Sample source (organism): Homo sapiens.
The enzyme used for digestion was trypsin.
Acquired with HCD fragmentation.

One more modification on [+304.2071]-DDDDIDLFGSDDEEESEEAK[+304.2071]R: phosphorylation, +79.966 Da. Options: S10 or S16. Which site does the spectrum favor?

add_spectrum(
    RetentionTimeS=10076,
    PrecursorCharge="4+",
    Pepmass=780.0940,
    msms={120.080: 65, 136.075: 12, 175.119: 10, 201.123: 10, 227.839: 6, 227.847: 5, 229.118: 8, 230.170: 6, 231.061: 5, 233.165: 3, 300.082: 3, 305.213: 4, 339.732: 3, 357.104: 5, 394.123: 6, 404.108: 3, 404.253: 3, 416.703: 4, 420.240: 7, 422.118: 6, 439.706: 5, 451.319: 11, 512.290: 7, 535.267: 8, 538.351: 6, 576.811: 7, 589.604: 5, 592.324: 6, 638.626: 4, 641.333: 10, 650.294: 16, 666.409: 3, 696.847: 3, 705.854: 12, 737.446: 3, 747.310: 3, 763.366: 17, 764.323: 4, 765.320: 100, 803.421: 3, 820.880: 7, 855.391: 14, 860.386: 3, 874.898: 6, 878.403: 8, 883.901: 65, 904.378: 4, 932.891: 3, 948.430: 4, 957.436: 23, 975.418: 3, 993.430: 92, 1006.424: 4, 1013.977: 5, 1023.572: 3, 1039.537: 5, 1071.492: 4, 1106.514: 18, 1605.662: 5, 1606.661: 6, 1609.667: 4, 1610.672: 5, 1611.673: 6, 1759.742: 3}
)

Localized to S10: [+304.2071]-DDDDIDLFGS[+79.9663]DDEEESEEAK[+304.2071]R. y8^2 at 641.333, y9^2 at 705.854 and y10^2 at 763.366 will fit S10 but will not fit S16.

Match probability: 99%
Assignments: immonium F (120.080) | y1 (175.119) | DI-CO internal (201.123) | DI internal (229.118) | DD internal (231.061) | tag ion (305.213) | y3^2 (339.732) | y4^2 (404.253) | b1 (420.240) | y6^2 (512.290) | b2 (535.267) | y7^2 (576.811) | y8^2 (641.333) | b3 (650.294) | y9-H2O^2 (696.847) | y9^2 (705.854) | y10^2 (763.366) | b4 (765.320) | y11^2 (820.880) | y12-H3PO4^2 (855.391) | b5-H2O (860.386) | b5 (878.403) | y13-H3PO4^2 (883.901) | y12^2 (904.378) | y13^2 (932.891) | y14-H3PO4^2 (957.436) | b6-H2O (975.418) | b6 (993.430) | y14^2 (1006.424) | y15-H3PO4^2 (1013.977) | y6 (1023.572) | y16-H3PO4^2 (1071.492) | b7 (1106.514) | b12-H3PO4 (1609.667) | b12-H3PO4 iso1 (1610.672) | b12-H3PO4 iso2 (1611.673)